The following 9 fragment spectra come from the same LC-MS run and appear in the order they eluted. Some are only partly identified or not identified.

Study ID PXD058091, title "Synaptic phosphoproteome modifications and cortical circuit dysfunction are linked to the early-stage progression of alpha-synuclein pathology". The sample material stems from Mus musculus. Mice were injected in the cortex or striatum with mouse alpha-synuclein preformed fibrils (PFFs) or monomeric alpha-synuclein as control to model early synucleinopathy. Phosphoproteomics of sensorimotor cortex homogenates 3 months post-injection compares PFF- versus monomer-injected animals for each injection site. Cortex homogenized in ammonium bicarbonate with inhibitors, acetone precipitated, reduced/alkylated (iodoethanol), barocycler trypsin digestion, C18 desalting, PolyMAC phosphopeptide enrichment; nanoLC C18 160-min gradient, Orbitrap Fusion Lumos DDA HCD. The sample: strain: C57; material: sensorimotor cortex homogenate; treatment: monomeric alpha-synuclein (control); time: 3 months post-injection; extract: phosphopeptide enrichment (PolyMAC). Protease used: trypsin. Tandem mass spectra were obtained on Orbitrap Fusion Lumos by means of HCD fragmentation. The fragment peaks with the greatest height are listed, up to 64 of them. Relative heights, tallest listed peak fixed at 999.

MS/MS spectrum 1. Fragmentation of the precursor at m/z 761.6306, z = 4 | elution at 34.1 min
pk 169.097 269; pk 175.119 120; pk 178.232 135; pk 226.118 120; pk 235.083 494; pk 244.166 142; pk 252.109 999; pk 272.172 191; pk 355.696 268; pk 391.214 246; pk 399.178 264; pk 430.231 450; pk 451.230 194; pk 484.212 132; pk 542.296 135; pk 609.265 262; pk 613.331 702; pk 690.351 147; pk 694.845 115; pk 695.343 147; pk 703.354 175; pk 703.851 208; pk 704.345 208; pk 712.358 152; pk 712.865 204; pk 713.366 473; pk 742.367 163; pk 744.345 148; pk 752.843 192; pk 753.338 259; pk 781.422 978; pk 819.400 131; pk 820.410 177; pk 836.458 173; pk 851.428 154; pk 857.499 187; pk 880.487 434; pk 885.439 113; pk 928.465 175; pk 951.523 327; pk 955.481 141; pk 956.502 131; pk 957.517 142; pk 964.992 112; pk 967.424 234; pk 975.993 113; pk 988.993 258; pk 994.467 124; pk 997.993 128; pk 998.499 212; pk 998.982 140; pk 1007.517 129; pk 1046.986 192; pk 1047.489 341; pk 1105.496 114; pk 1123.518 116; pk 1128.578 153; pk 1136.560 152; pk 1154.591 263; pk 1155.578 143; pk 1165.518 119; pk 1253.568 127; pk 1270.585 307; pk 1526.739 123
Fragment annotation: b9 (781.422); b7 (613.331); y4 (430.231); b10 (880.487); y21++ isotope (1047.489); b11 (951.523); b8++ (355.696); b9++ (391.214); y9 (967.424); y21-H3PO4++ isotope (998.499); int(PGPAQ) (451.230); y21++ (1046.986); b6 (542.296); y9++ (484.212); y21-H3PO4++ (997.993); int(APG) (226.118); y11 (1165.518); y23-NH3++ (1123.518)
Assignment: KAEAAAAPAVAPGPAQPGHVSPTPATTS[+79.9663]PGEK (tentative) or KAEAAAAPAVAPGPAQPGHVSPTPAT[+79.9663]TSPGEK (speculative) or KAEAAAAPAVAPGPAQPGHVSPTPATT[+79.9663]SPGEK (speculative)

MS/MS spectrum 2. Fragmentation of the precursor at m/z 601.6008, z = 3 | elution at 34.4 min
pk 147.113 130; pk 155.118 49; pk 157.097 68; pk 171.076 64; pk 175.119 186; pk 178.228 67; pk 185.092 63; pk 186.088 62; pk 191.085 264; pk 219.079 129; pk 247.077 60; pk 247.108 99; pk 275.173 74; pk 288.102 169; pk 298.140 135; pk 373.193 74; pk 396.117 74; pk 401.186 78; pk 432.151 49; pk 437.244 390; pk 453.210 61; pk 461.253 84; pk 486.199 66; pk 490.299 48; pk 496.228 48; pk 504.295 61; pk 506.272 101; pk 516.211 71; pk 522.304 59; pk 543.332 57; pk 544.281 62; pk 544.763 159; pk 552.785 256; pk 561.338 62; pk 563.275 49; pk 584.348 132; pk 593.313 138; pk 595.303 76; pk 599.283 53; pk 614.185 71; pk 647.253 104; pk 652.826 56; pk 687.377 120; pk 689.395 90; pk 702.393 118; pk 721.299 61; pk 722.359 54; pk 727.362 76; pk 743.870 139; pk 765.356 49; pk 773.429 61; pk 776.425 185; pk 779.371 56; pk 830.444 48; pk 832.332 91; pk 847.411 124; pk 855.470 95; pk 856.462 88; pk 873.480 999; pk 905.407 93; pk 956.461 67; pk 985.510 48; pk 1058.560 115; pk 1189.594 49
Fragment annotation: y8 (873.480); y8++ (437.244); a2 (191.085); y7 (776.425); b3-H3PO4 (288.102); y14-H3PO4++ (743.870); y1 (147.113); b2 (219.079); y10 (1058.560); b6-H3PO4 (647.253); y8-H2O (855.470); b8-H3PO4 (832.332); y6 (689.395); y8-NH3 (856.462); b4-H3PO4 (401.186); y11++ (595.303); int(S[+79.9663]LD) (396.117); b5 (614.185); b5-H3PO4 (516.211); int(PS-CO) (157.097); int(PS) (185.092); y5 (561.338); int(GQ) (186.088); int(DM) (247.077); y5-H2O (543.332); int(PSQANT) (599.283); y11 (1189.594); y4 (490.299)
Assignment: SMS[+79.9663]LDMGQPSQANTKK (firm)
Molecular formula: C69H120N21O29PS2

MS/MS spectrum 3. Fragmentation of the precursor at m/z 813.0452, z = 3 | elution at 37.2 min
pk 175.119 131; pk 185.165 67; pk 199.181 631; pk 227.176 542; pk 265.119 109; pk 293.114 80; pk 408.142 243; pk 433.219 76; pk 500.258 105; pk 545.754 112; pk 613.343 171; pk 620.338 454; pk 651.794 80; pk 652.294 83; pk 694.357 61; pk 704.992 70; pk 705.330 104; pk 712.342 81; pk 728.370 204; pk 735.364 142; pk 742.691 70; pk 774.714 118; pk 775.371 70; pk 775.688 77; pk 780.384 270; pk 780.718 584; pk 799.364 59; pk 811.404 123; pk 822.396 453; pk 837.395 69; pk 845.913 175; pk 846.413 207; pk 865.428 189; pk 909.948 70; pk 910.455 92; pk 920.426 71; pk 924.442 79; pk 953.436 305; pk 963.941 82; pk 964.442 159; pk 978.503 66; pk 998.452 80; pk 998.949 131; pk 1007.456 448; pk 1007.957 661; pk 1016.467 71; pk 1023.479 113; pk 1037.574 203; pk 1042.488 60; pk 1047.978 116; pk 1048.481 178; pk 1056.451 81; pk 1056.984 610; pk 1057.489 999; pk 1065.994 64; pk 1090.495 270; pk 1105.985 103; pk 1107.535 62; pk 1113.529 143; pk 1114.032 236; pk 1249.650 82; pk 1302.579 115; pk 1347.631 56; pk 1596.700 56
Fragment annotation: y20-H3PO4++ isotope (1057.489); y19-H3PO4++ isotope (1007.957); a2 (199.181); y20-H3PO4++ (1056.984); prec-H3PO4+++ isotope (780.718); b2 (227.176); y6 (620.338); y8 (822.396); y19-H3PO4++ (1007.456); y9 (953.436); y10 (1090.495); prec-H3PO4+++ (780.384); y21-H3PO4++ isotope (1114.032); b10-H3PO4 (1037.574); y18-H3PO4++ isotope (964.442); y21-H3PO4++ (1113.529); y7 (735.364); y1 (175.119); y12 (1302.579); y10++ (545.754); y20++ (1105.985); y12++ isotope (652.294); y18-H3PO4++ (963.941); b12-H3PO4 (1249.650); y19++ (1056.451); y12++ (651.794); y17-H3PO4++ (920.426); b14-H2O++ (799.364); y15-H3PO4 (1596.700); b12 (1347.631)
Assignment: ILVSSSRPQS[+79.9663]PDHMSDASISSR (good) or ILVSSS[+79.9663]RPQSPDHMSDASISSR (speculative)
Molecular formula: C96H162N31O39PS

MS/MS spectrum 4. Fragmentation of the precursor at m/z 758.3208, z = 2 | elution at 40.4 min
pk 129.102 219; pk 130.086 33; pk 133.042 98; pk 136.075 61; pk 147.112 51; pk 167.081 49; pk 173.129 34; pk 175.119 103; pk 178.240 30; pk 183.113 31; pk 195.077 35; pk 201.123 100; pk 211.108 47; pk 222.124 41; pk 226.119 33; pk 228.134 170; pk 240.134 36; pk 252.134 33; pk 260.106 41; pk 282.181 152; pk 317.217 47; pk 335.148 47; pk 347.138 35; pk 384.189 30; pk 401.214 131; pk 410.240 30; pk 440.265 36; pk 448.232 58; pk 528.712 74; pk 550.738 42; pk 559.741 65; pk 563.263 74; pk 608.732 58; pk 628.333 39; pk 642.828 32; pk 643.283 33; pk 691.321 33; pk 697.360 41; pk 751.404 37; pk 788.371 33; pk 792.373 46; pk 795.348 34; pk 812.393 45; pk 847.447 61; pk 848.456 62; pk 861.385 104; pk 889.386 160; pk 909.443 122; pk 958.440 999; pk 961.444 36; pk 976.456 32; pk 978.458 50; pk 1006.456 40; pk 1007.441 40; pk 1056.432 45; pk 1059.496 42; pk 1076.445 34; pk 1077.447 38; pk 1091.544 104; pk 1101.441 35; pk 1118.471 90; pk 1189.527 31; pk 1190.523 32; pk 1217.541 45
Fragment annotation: y8-H3PO4 (958.440); b3-H2O (282.181); y7-H3PO4 (861.385); y1 (175.119); b2 (201.123); imm C(cam) (133.042); y9-H3PO4 (1118.471); y8++ (528.712); y4 (563.263); y9-H3PO4++ (559.741); y9++ (608.732); y3 (448.232); y2 (335.148); y6 (792.373); y8 (1056.432); y10-H3PO4 (1217.541); int(VC[+57.0215]) (260.106); int(SVC[+57.0215]) (347.138); a2 (173.129); y5 (691.321); b2-H2O (183.113)
Assignment: LSVC[+57.0215]PS[+79.9663]TQDIC[+57.0215]R (good)
Molecular formula: C57H99N18O24PS2

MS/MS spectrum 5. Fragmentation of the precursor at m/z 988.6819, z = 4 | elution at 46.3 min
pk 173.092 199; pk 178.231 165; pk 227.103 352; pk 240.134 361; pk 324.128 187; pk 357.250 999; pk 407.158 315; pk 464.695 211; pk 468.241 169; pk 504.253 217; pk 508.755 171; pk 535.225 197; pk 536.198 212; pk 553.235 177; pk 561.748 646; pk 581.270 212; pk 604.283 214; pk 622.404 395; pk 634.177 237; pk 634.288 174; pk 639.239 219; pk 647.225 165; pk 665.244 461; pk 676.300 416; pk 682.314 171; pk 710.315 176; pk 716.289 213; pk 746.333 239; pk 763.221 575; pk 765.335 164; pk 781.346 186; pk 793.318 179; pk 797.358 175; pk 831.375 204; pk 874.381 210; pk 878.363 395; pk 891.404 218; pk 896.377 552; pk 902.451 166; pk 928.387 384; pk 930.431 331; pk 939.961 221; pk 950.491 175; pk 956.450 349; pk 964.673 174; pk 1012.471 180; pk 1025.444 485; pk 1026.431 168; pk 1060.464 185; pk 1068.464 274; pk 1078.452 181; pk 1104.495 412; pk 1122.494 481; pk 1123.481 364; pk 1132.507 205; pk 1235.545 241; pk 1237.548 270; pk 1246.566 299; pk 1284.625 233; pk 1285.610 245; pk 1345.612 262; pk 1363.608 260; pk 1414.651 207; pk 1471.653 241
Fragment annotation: y3 (357.250); b10++ (561.748); b8 (896.377); y5 (622.404); b8-H2O (878.363); y16-H2O++ (928.387); b2-H2O (240.134); b19++ (1068.464); b12-H2O (1345.612); b12 (1363.608); b11 (1235.545); y25-NH3++ (1471.653); b20+++ (746.333); y11-H3PO4 (1284.625); int(PMKEDD) (716.289); int(DAH) (324.128); b7 (781.346); b10-NH3++ (553.235); b6 (710.315); b12++ (682.314)
Assignment: EKEDAHADPEIQPMKEDDGTFGEYS[+79.9663]DAEDHKPLK (tentative) or EKEDAHADPEIQPMKEDDGTFGEY[+79.9663]SDAEDHKPLK (speculative) or EKEDAHADPEIQPMKEDDGT[+79.9663]FGEYSDAEDHKPLK (speculative)

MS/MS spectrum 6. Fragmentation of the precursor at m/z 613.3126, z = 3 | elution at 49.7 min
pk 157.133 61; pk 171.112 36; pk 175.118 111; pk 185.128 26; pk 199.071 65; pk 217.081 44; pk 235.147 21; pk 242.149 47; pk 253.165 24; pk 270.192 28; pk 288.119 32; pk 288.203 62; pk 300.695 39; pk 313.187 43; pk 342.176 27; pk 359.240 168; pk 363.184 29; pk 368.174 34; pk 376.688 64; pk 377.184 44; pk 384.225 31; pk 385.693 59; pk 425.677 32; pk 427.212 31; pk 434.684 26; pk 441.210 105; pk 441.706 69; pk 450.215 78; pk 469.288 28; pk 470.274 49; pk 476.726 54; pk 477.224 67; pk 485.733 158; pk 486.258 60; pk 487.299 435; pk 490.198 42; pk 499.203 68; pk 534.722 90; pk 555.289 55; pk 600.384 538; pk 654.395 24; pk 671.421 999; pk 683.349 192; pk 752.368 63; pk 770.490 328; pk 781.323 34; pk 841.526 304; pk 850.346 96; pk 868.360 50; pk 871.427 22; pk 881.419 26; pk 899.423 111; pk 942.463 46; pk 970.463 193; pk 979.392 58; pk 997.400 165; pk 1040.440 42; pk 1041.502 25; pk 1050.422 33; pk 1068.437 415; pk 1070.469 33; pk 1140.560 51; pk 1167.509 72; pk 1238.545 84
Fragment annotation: y6 (671.421); y5 (600.384); y4 (487.299); b9 (1068.437); y7 (770.490); y8 (841.526); b9-H3PO4 (970.463); b6-H3PO4 (683.349); y3 (359.240); b8 (997.400); b9-H3PO4++ (485.733); y1 (175.118); b8-H3PO4 (899.423); b7-H2O (850.346); b9++ (534.722); b11 (1238.545); b8-H3PO4++ (450.215); b10 (1167.509); b8++ (499.203); int(TD-H2O) (199.071); y2 (288.203); int(AI-CO) (157.133); b7-H3PO4++ (385.693); b8-H2O (979.392); b5-H3PO4 (555.289); b11-H3PO4 (1140.560); b7 (868.360); y4-NH3 (470.274); int(IQ) (242.149); int(TD) (217.081); int(AIQ) (313.187); b8-H2O++ (490.198); a9 (1040.440); y5++ (300.695); int(AV) (171.112); b6 (781.323); b9-H2O (1050.422); b7-H2O++ (425.677); int(SEA) (288.119); int(AIQA) (384.225); b2 (270.192); y4-H2O (469.288); b6-H3PO4++ (342.176); b7++ (434.684); int(AI) (185.128); y6-NH3 (654.395); b2-NH3 (253.165)
Assignment: LRTDS[+79.9663]QSEAVAIQAIR (good) or LRT[+79.9663]DSQSEAVAIQAIR (speculative)
Molecular formula: C73H129N24O29P

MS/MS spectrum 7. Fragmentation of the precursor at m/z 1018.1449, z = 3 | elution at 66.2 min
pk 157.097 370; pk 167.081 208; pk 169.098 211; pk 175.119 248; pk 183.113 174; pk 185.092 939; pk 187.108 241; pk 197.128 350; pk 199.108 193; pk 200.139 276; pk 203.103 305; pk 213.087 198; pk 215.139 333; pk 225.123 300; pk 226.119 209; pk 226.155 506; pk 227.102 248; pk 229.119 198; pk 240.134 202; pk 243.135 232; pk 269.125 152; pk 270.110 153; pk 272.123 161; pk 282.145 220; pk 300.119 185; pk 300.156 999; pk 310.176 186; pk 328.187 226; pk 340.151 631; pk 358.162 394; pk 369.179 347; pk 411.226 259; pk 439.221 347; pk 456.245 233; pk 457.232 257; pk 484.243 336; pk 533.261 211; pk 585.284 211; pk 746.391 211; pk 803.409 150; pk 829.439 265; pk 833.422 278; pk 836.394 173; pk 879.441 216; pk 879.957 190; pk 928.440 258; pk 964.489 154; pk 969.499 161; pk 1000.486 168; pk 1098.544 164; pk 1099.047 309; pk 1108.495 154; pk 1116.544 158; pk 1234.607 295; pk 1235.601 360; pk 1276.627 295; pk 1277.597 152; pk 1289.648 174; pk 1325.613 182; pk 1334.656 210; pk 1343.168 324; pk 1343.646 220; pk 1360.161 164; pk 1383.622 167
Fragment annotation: y3 (300.156); y2-H2O (185.092); b4-NH3 (439.221); y4-H2O (369.179); y5 (484.243); y2 (203.103); a2 (200.139); b4 (456.245); int(VVE) (328.187); y3-H2O (282.145); y6 (585.284); int(PGA) (226.119); b3-NH3 (310.176); b7-NH3 (836.394); int(SPS) (272.123); b10-NH3 (1108.495)
Assignment: QVVEYYASQGIS[+79.9663]PGAPRPSTPAMTPSPSP (speculative) or QVVEYYASQGISPGAPRPST[+79.9663]PAMTPSPSP (speculative)

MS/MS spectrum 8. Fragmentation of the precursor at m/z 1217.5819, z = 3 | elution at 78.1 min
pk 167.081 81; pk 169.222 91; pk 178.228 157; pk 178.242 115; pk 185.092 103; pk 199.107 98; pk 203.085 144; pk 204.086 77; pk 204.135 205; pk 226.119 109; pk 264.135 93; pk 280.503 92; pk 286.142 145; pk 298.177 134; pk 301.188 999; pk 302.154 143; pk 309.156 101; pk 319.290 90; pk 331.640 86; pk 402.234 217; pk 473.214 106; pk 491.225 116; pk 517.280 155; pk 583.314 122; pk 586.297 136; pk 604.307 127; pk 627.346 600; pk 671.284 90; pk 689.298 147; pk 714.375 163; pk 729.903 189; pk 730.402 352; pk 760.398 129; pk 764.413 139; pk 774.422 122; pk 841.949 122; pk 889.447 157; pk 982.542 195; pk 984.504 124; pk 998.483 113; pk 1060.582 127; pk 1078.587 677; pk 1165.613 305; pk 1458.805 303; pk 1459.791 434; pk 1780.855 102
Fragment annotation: y3 (301.188); y12 (1078.587); y7 (627.346); y13 (1165.613); y16 (1458.805); y4 (402.234); y2 (204.135); y16++ (729.903); y8 (714.375); b7 (689.298); int(VAD) (286.142); b2 (203.085); b3 (302.154); y17-H3PO4++ (764.413); int(PVT) (298.177); y12-H2O (1060.582); y13++ (583.314); int(PGA) (226.119); int(SP) (185.092); int(TP) (199.107); b7-H2O (671.284); int(SP-H2O) (167.081)
Assignment: AMVADNSVGDIESPVTPSTPGS[+79.9663]PPVSPGPLSPGATPGK (speculative) or AMVADNSVGDIES[+79.9663]PVTPSTPGSPPVSPGPLSPGATPGK (speculative) or AMVADNSVGDIESPVTPST[+79.9663]PGSPPVSPGPLSPGATPGK (speculative) or AMVADNSVGDIESPVT[+79.9663]PSTPGSPPVSPGPLSPGATPGK (speculative)

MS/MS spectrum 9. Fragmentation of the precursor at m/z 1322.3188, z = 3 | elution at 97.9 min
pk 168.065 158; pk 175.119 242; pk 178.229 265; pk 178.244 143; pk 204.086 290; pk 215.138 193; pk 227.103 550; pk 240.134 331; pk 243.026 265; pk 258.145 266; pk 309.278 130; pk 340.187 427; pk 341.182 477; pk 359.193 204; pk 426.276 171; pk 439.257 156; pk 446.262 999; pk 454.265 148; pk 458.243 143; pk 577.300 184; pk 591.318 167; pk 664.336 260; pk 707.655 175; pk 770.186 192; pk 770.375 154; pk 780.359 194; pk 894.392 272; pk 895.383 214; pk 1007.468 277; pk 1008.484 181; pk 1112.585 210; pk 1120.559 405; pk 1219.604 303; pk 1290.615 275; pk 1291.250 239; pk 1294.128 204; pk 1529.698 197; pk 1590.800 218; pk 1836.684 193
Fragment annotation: y4 (446.262); int(PEI) (340.187); y10 (1120.559); b3-H2O (240.134); y11 (1219.604); y9 (1007.468); y8 (894.392); b3 (258.145); y6 (664.336); int(GSLT) (359.193); b24-NH3++ (1294.128); y5 (577.300); int(PEIV) (439.257); b5-H2O (454.265)
Assignment: LGSLTPEIVSTPSS[+79.9663]PEEEDKSILNAAVLIDDSMPTTK (speculative) or LGSLTPEIVST[+79.9663]PSSPEEEDKSILNAAVLIDDSMPTTK (speculative) or LGSLTPEIVSTPSSPEEEDKS[+79.9663]ILNAAVLIDDSMPTTK (speculative) or LGSLTPEIVSTPS[+79.9663]SPEEEDKSILNAAVLIDDSMPTTK (speculative)